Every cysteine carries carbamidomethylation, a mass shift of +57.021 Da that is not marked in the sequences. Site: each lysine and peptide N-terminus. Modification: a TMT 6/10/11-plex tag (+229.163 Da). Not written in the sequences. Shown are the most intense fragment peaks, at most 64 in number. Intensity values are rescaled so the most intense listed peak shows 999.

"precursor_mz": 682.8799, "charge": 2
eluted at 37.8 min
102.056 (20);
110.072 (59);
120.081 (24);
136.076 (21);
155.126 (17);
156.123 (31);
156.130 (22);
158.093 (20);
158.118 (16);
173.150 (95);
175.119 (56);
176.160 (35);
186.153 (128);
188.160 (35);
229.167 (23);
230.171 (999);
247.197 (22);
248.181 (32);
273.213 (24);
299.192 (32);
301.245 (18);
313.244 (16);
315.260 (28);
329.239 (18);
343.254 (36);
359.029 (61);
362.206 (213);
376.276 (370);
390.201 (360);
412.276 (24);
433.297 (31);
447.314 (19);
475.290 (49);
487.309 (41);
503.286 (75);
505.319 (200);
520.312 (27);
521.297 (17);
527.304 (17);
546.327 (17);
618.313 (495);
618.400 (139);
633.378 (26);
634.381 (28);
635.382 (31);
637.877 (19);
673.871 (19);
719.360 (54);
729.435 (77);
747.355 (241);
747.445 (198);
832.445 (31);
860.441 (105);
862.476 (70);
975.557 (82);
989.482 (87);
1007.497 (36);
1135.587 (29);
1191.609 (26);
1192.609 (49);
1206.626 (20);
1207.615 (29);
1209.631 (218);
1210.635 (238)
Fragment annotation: 230.171 whole tag | 618.313 b3 | 376.276 y1 | 390.201 b1 | 747.355 b4 | 362.206 a1 | 505.319 y2 | 747.445 y4 | 618.400 y3 | 860.441 b5 | 989.482 b6 | 975.557 y6 | 729.435 y4-H2O | 503.286 b2 | 862.476 y5 | 719.360 a4 | 475.290 a2 | 487.309 y2-H2O | 832.445 a5 | 102.056 Imm-E | 673.871 parent-H2O^2+
Assignment: CLDEIEK 0.99
Mods: only the fixed ones
Molecular formula: C53[13C]8H103N11[15N]2O19S
Error: +2.2 ppm
Share of listed intensity explained: 69%
Backbone bonds with an ion: 6 of 6
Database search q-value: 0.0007
Residues the ladder does not order: none

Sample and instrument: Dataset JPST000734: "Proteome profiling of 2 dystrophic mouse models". Material from Mus musculus was analysed. Experimental condition: strain: C57BL/6 background; material: tibialis anterior muscle; health: mixed: healthy and Duchenne muscular dystrophy models; multiplexed genotypes: wild type, mdx, mdx52 (3 mice each); fraction: IEF fraction 29. Protein digestion was performed with trypsin. The spectra come from Q Exactive, and fragmentation was by HCD.